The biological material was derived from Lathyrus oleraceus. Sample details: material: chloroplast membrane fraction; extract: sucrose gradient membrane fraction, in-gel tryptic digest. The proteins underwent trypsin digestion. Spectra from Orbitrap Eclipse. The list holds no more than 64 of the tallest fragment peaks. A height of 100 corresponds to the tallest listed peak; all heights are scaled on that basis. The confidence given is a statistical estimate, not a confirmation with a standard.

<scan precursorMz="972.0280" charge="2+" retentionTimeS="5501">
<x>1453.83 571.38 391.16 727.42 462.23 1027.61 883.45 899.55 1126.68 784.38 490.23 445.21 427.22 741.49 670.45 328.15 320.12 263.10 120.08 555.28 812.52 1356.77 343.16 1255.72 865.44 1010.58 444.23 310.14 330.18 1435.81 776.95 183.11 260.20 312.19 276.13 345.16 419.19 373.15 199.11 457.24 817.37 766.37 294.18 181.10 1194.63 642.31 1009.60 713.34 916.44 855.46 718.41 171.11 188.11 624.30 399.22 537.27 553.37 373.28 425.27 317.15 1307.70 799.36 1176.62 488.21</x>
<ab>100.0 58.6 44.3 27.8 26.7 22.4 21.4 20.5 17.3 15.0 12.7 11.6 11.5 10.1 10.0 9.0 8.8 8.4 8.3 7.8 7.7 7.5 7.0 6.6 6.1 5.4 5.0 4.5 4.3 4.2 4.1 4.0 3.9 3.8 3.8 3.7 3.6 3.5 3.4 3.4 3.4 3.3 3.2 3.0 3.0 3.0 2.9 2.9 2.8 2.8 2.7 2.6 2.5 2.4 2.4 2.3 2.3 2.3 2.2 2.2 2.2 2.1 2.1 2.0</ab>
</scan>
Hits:
* AGFDVPTEVQSAAVPTILK	0.99
Molecular formula: C88H143N21O28
Monoisotopic mass: 1942.0411 Da
Intensity explained: 82%
Bonds covered: 14 of 18
Taxon: Pisum sativum
Precursor neutral mass: 1942.041 Da
Fragment assignments: 260.20 -> y2, 373.28 -> y3, 571.38 -> y5, 670.45 -> y6, 741.49 -> y7, 812.52 -> y8, 899.55 -> y9, 1027.61 -> y10, 1126.68 -> y11, 1255.72 -> y12, 1356.77 -> y13, 1453.83 -> y14, 727.42 -> y14^2, 776.95 -> y15^2, 276.13 -> b3, 391.16 -> b4, 490.23 -> b5, 817.37 -> b8, 916.44 -> b9, 553.37 -> y5-H2O, 1009.60 -> y10-H2O, 1010.58 -> y10-NH3, 1435.81 -> y14-H2O, 718.41 -> y14-H2O^2, 373.15 -> b4-H2O, 799.36 -> b8-H2O, 462.23 -> a5, 171.11 -> internal-AV, 181.10 -> internal-PT-H2O, 199.11 -> internal-PT, 263.10 -> internal-FD, 294.18 -> internal-PTI-H2O, 310.14 -> internal-PTE-H2O, 312.19 -> internal-PTI, 320.12 -> internal-GFD, 328.15 -> internal-PTE, 419.19 -> internal-GFDV, 425.27 -> internal-PTIL, 427.22 -> internal-VPTE, 555.28 -> internal-PTEVQ, 642.31 -> internal-PTEVQS, 120.08 -> Imm-F